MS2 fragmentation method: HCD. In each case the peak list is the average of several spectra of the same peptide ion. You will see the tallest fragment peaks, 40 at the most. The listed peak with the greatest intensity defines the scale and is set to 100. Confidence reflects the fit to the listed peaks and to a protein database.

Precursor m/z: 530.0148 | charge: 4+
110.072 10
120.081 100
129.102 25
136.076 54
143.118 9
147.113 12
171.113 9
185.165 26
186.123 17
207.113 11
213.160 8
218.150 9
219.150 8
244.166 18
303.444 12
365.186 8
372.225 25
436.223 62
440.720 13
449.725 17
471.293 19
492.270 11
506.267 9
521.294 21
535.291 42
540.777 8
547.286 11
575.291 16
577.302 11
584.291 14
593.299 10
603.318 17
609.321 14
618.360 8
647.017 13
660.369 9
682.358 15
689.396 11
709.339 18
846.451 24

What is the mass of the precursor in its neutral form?
Take the m/z, subtract 1.00728, multiply what remains by 4, and you get 2116.030 Da.

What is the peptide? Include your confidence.
EGFKIAHDISSYSFVAM[Oxidation]AK [high]

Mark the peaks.
immonium H (110.072), immonium F (120.081), y1-18 (129.102), immonium Y (136.076), internal VA-28 (143.118), y1 (147.113), internal VA (171.113), y2 (218.150), y3 (365.186), y4-64 (372.225), y4 (436.223), b8-18^2 (440.720), b8^2 (449.725), y5-64 (471.293), b9^2 (506.267), y5 (535.291), b10-18^2 (540.777), b11-18^2 (584.291), b11^2 (593.299), y6-64 (618.360), y6 (682.358), b13-18^2 (709.339)

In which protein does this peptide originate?
Enoyl-[acyl-carrier-protein] reductase [NADH] FabI (fabI, P0AEK4), residues 111 to 129.